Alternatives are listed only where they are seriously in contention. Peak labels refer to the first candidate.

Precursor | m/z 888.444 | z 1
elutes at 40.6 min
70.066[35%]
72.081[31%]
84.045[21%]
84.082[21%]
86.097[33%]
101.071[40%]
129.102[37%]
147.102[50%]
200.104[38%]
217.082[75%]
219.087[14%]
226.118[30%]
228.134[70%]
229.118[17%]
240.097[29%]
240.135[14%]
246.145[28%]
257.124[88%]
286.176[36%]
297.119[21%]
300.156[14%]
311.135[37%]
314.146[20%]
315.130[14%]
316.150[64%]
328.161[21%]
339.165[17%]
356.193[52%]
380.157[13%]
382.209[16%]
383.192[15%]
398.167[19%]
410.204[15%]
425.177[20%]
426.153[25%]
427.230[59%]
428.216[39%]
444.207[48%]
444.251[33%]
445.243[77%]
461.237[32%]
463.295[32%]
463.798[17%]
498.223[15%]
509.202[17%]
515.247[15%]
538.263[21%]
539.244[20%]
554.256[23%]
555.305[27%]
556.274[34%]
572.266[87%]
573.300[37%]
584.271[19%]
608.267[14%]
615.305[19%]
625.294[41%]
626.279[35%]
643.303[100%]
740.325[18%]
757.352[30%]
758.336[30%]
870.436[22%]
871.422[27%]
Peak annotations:
246.145: y2 +NL
445.243: y4 +QA
573.300: y5 +Q
217.082: b2 +SE
316.150: b3 +V
444.207: b4 +Q
572.266: b5 +Q
643.303: b6 +A
757.352: b7 +N
228.134: y2-H2O
427.230: y4-H2O
428.216: y4-NH3
556.274: y5-NH3
554.256: b5-H2O
625.294: b6-H2O
626.279: b6-NH3
740.325: b7-NH3
615.305: a6
870.436: p-H2O
871.422: p-NH3
200.104: int(QA)
229.118: int(EV)
257.124: int(QQ)
314.146: int(QAN)
328.161: int(QQA)
356.193: int(VQQ)
72.081: imm. V
84.045: imm. E-H2O
86.097: imm. L/I
101.071: imm. Q
ID: SEVQQANL
Certainty: confident
Other possibilities: none in contention
Modifications: none
Calculated monoisotopic mass: 887.4349 Da
Backbone bonds with an ion: 6 of 7
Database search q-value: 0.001
Protein match: Coatomer subunit beta' (COPB2, P35606)
Species: Homo sapiens

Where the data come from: Sample: Homo sapiens. Recorded for this sample: strain: HMy2.C1R transfected with HLA-B*40:02; material: B lymphoblastoid cells; extract: HLA class I-bound peptides (W6/32 immunoaffinity, acid elution). Which protease was used? None; the peptides were measured undigested. Precursors were fragmented using HCD; instrument: Q Exactive.